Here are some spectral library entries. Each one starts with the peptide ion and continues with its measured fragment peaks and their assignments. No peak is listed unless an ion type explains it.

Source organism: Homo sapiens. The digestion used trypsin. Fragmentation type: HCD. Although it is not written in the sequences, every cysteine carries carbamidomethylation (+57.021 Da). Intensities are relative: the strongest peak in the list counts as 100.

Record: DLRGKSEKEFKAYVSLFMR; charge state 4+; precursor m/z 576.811
120.081/12 "Imm-F", 136.076/24 "Imm-Y", 175.119/9 "y1", 201.123/8 "a2", 207.113/8 "int AY-28", 235.107/4 "int AY", 235.144/9 "int YV-28", 263.138/4 "int YV"
276.170/4 "int FK", 306.160/9 "y2", 440.243/5 "b11^3", 453.228/40 "y3", 457.756/9 "b8^2", 463.921/6 "b12^3", 513.275/6 "b9-18^2", 518.275/14 "b13^3"
518.609/16 "b13^3 13C", 548.054/8 "y18^4", 548.303/13 "y4-18", 551.300/14 "b14^3", 566.312/24 "y4", 570.333/7 "b5", 572.557/9 "p-17^4", 580.307/4 "b15^3"
595.812/5 "b10^2", 653.343/100 "y5", 659.859/14 "b11^2", 686.369/10 "b12-18^2", 695.378/18 "b12^2", 752.411/30 "y6", 776.909/12 "b13^2", 786.410/7 "b7"
826.443/5 "b14^2", 826.945/7 "b14^2 13C", 869.960/5 "b15^2", 915.474/10 "y7", 986.518/6 "y8"
Probability correct: 99%

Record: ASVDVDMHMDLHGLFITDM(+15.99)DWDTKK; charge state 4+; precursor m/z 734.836
110.071/27 "Imm-H", 120.081/14 "Imm-F", 129.102/20 "y1-18", 130.086/10 "y1-17", 131.081/61 "a2", 159.076/85 "b2", 159.091/23 "Imm-W", 159.113/54 "int SV-28"
187.108/61 "int SV", 215.103/27 "int VD", 240.133/25 "b3-18", 251.151/15 "int LH", 275.208/11 "y2", 302.134/20 "int SVD", 330.130/21 "int DVD", 373.172/24 "b4"
376.256/63 "y3", 470.213/16 "y7^2", 491.280/23 "y4", 677.360/70 "y5", 784.368/64 "y13-18^2", 792.385/54 "y6", 822.365/22 "y20^3", 822.698/50 "y20^3 13C"
855.390/57 "y21^3", 893.723/100 "y22^3", 926.757/63 "y23^3", 939.431/19 "y7", 1054.452/29 "y8", 1155.491/27 "y9"
Probability correct: 90%

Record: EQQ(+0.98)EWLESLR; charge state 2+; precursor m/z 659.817
158.092/2 "y1-17", 159.091/15 "Imm-W", 175.119/16 "y1", 230.113/2 "a2", 240.097/74 "b2-18", 241.081/23 "b2-17", 243.134/2 "int LE", 258.108/16 "b2"
259.092/25 "int Q(+0.98)E", 288.203/8 "y2", 298.117/2 "int EW-18", 316.128/3 "int EW", 358.208/3 "y3-17", 369.140/35 "b3-18", 375.234/49 "y3", 387.151/5 "b3"
393.710/3 "y6-17^2", 427.163/4 "int Q(+0.98)EW-18", 429.210/2 "int EWL", 445.171/4 "int Q(+0.98)EW", 486.265/7 "y4-18", 498.183/24 "b4-18", 504.277/70 "y4", 586.289/4 "y9-18^2"
586.792/4 "y9-18^2 13C", 599.350/3 "y5-18", 617.361/100 "y5", 684.261/17 "b5-18", 786.417/3 "y6-17", 797.347/2 "b6-18", 803.439/81 "y6", 914.473/7 "y7-18"
932.482/42 "y7", 1043.508/7 "y8-18", 1061.525/61 "y8", 1172.560/5 "y9-17"
Probability correct: 99%

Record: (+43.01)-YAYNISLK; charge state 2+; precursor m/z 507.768
147.113/19 "y1", 173.128/16 "int IS-28", 179.081/81 "a1", 183.113/7 "int IS-18", 200.139/7 "int NI-28", 201.123/12 "int IS", 207.076/45 "b1", 207.113/41 "int AY-28"
228.134/16 "int NI", 235.107/18 "int AY", 260.196/11 "y2", 278.113/25 "b2", 347.231/32 "y3", 349.150/14 "int AYN", 391.198/4 "int YNI", 460.314/14 "y4"
574.354/38 "y5", 737.418/100 "y6", 808.457/95 "y7"
Probability correct: 99%